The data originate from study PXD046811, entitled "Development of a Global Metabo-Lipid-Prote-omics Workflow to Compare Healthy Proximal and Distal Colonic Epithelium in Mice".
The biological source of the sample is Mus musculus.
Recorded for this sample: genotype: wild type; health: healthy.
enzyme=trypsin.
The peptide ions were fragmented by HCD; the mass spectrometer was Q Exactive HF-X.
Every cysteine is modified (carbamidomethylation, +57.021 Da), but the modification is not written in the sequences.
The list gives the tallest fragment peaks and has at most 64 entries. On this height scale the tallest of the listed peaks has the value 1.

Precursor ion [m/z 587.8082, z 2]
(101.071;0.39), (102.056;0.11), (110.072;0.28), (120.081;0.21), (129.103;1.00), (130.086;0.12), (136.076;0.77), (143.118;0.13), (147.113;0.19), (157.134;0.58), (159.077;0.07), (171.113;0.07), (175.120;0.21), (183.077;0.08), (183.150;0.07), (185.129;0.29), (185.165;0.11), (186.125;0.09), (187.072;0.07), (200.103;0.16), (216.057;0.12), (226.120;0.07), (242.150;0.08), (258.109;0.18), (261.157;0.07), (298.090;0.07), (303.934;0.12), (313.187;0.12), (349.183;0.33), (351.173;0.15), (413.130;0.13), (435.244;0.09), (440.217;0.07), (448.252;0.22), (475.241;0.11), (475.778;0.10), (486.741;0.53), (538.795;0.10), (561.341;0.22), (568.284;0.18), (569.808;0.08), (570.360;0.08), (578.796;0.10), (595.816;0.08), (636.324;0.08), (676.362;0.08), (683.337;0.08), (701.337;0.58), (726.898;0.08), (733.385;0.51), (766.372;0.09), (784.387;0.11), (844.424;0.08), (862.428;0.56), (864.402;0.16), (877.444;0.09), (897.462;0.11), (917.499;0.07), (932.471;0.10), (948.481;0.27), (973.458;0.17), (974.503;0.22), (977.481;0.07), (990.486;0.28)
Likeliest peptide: ALQEGDLVSSR
Estimated probability: 0.99
Modified residues: none; Elemental formula: C48H83N15O19; Monoisotopic mass: 1173.5990 Da; Precursor mass error: +2.5 ppm; Protein match: Exocyst complex component 1 (Exoc1, Q8R3S6); Species: Mus musculus; Observed mass: 1173.602 Da; Order not fixed by the main ion series: A1-L2
Interpreted peaks: y1 (175.120); y3 (349.183); y4 (448.252); y5 (561.341); y6 (676.362); y7 (733.385); y8 (862.428); y9 (990.486); b2 (185.129); b3 (313.187); y8-H2O (844.424); y9-NH3 (973.458); y9-H2O 2+ (486.741); a2 (157.134); p-H2O 2+ (578.796); imm. Q (101.071); imm. E (102.056)